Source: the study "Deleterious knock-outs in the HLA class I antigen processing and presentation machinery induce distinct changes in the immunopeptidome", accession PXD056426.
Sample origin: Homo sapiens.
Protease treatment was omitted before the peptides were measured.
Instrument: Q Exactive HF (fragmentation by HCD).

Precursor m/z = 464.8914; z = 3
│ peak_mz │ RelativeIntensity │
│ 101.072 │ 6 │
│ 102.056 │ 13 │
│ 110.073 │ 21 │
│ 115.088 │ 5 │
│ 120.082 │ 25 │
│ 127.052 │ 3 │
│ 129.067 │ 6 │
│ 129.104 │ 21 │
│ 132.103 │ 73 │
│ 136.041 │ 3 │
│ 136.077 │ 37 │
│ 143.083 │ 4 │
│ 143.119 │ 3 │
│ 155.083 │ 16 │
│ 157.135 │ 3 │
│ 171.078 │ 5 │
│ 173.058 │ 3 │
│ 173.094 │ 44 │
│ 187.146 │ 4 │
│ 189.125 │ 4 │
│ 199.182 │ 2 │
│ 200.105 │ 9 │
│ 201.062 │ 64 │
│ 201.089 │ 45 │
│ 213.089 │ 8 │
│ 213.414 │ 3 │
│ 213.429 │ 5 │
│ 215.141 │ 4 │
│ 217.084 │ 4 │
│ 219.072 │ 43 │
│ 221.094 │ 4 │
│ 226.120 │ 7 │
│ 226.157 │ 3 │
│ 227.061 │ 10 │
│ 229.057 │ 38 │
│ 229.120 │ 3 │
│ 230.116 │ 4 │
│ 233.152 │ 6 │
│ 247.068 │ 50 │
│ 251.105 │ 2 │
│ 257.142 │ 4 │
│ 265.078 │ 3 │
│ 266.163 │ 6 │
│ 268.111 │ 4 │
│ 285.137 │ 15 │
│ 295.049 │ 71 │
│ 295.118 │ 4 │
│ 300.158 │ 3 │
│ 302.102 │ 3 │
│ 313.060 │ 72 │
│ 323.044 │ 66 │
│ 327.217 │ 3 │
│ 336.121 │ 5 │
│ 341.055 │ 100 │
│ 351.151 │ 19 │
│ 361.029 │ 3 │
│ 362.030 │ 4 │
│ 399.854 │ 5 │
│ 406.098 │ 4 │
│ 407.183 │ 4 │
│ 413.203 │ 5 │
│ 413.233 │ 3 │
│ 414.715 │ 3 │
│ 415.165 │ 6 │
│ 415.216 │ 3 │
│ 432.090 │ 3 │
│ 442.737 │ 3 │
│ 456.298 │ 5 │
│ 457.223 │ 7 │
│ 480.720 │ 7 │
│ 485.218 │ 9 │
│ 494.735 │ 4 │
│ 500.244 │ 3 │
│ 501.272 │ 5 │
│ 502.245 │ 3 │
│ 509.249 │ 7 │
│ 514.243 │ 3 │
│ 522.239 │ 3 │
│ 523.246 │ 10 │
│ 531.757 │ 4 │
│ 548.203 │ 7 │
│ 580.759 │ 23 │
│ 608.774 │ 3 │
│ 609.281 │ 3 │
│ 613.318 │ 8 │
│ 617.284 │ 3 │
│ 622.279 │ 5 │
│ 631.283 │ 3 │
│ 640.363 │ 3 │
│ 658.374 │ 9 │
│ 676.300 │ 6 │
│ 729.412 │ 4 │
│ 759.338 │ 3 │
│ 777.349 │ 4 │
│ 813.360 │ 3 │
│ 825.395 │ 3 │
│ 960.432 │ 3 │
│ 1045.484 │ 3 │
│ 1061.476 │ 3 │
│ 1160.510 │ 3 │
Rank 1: AEFHKPDYGDTI
How sure: 70%
Alternatives: AEFHKPDYGDTL (prob. 25%)
Marked peaks for the first candidate: 102.056 = E immonium; 110.073 = H immonium; 120.082 = F immonium; 132.103 = y1; 136.077 = Y immonium; 173.094 = a2; 201.089 = b2; 215.141 = y2-H2O; 233.152 = y2; 336.121 = internal-DYG; 413.203 = b7++; 413.233 = internal-FHK; 457.223 = a4; 485.218 = b4; 494.735 = b8++; 514.243 = b9-H2O++; 523.246 = b9++; 548.203 = internal-PDYGD; 580.759 = b10++; 613.318 = b5; 622.279 = b11-H2O++; 631.283 = b11++; 825.395 = b7; 1045.484 = b9; 1160.510 = b10